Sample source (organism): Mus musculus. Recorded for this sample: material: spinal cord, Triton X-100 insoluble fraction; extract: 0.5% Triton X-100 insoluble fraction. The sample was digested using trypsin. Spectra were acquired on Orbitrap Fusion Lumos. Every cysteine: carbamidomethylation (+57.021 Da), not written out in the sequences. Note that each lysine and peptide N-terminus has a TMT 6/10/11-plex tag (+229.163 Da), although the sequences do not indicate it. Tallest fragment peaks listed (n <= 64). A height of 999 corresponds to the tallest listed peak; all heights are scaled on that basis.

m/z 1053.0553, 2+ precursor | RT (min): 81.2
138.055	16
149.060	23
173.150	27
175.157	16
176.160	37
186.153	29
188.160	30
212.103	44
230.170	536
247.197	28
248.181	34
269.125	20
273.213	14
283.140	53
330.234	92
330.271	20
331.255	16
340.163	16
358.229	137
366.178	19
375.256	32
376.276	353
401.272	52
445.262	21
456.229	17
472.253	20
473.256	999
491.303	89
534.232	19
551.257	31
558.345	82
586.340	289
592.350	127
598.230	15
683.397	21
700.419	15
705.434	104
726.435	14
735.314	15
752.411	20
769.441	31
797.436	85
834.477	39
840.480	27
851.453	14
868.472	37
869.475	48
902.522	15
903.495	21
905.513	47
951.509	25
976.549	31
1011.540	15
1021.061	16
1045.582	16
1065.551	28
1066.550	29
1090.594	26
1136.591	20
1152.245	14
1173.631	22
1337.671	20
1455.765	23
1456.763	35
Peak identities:
376.276	y1
491.303	y2
592.350	y3
705.434	y4
834.477	y5
905.513	y6
976.549	y7
1090.594	y8
358.229	b1
473.256	b2
586.340	b3
683.397	b4
797.436	b5
868.472	b6
1173.631	y9-CH4SO
1455.765	y12-CH4SO
456.229	b2-NH3
851.453	b6-NH3
951.509	b7-CH4SO
1065.551	b8-CH4SO
1136.591	b9-CH4SO
330.234	a1
445.262	a2
558.345	a3
769.441	a5
840.480	a6
212.103	internal PN
283.140	internal PNA
230.170	tag ion
1066.550	b8-CH4SO isotope
1456.763	y12-CH4SO isotope
Assignment: QDLPNAM(ox)NAAEITDK - firm
PTMs: oxidation on M7
Mass error: +4.0 ppm
Intensity explained: 82%
Bonds covered: 14 of 14
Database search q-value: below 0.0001
Precursor neutral mass: 2104.096 Da
Stretches of unproven order: none